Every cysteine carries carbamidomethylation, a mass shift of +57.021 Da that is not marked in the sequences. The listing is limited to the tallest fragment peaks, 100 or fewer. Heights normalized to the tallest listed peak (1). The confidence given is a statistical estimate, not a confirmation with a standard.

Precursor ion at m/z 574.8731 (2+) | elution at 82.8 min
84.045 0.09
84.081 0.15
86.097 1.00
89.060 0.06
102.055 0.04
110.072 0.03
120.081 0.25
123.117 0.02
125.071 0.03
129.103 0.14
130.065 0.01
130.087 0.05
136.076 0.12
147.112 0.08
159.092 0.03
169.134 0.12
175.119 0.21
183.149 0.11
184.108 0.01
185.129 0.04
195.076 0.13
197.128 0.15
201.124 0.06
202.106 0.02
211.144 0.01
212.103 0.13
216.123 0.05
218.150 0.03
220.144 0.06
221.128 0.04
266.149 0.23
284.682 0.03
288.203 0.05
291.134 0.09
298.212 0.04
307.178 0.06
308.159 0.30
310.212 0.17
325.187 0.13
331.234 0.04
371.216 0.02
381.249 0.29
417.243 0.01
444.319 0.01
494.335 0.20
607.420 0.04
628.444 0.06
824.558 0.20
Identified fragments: 147.112 [y1 +K] | 218.150 [y2 +A] | 331.234 [y3 +L] | 444.319 [y4 +I] | 628.444 [y6 +LA] | 824.558 [y8 +PV] | 212.103 [b2 +NP] | 325.187 [b3 +L] | 129.103 [y1-18] | 130.087 [y1-17] | 201.124 [y2-17] | 195.076 [b2-17] | 307.178 [b3-18] | 308.159 [b3-17] | 184.108 [a2] | 169.134 [int(PV-28)] | 183.149 [int(PL-28)] | 185.129 [int(LA)] | 197.128 [int(PV)] | 211.144 [int(PL)] | 298.212 [int(LAI)] | 310.212 [int(LPV)] | 381.249 [int(PVLA)] | 494.335 [int(PVLAI)] | 607.420 [int(PVLAIL)] | 84.081 [immonium K-17] | 86.097 [immonium L/I]
Top hit: NPLPVLAILAK [confident, 99%]
Modified residues: none; Molecular formula: C55H97N13O13; Calculated monoisotopic mass: 1147.7329 Da; Share of listed intensity explained: 72%; Bonds covered: 7 of 10; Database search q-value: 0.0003; Measured neutral mass: 1147.732 Da

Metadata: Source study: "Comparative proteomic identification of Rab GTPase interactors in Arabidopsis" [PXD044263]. Organism: Arabidopsis thaliana. Sample conditions: strain: Col-0; material: roots; treatment: naphthyl acetic acid; dose: 5 µM; time: 3 days after treatment (17 days growth); medium: 0.3x Murashige and Skoog, 1% sucrose, liquid; extract: anti-GFP co-immunoprecipitation of crosslinked microsomes. The proteins underwent trypsin digestion. Mass spectrometer used: Q Exactive.